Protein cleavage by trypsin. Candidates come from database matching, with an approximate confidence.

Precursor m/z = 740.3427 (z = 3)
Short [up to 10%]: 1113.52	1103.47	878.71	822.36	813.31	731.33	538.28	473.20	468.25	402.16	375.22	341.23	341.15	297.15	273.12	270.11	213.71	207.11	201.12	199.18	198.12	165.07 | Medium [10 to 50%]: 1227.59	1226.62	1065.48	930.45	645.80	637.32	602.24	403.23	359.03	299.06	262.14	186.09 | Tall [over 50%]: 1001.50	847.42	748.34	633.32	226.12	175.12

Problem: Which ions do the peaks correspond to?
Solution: y1+ = 175.12, y3+ = 403.23, y5+ = 633.32, y6+ = 748.34, y7+ = 847.42, y9+ = 1065.48, y11++ = 645.80, b4+ = 402.16, b5+ = 473.20, b6+ = 602.24, y2-NH3+ = 273.12, y8-CH4SO+ = 930.45, b3-H2O+ = 270.11, int NA = 186.09, int PQ-CO = 198.12, int PQ = 226.12, int PQA = 297.15

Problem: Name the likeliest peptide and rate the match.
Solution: ASENAEIDVPQAM[Oxidation]VDTELDR 99%

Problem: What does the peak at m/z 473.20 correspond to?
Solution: The signal at m/z 473.20 is annotated b5+: the first 5 residues (ASENA), charge 1+.

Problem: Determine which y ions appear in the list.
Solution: y1, y3, y5, y6, y7, y9 and y11.